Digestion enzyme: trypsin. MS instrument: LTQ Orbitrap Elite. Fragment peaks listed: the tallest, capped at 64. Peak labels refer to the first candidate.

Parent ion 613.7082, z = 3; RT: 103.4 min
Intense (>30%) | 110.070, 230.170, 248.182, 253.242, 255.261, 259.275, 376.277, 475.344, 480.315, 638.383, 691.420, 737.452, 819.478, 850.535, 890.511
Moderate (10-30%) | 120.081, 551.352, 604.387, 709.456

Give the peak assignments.
376.277 (y1+ +K[TMT6plex]) | 475.344 (y2+ +V) | 604.387 (y3+ +E) | 691.420 (y4+ +S) | 819.478 (y5+ +Q) | 890.511 (y6+ +A) | 480.315 (b2+ +[TMT6plex]-LH) | 551.352 (b3+ +A) | 638.383 (b4+ +S) | 737.452 (b5+ +V) | 850.535 (b6+ +L) | 709.456 (a5+) | 110.070 (Imm-H) | 230.170 (cleaved tag)

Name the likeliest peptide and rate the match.
- [TMT6plex]-LHASVLVAQSEVK[TMT6plex] - near certain

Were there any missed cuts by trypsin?
No, none.

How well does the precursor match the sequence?
Theoretical m/z 613.7083; mass error -0.2 ppm.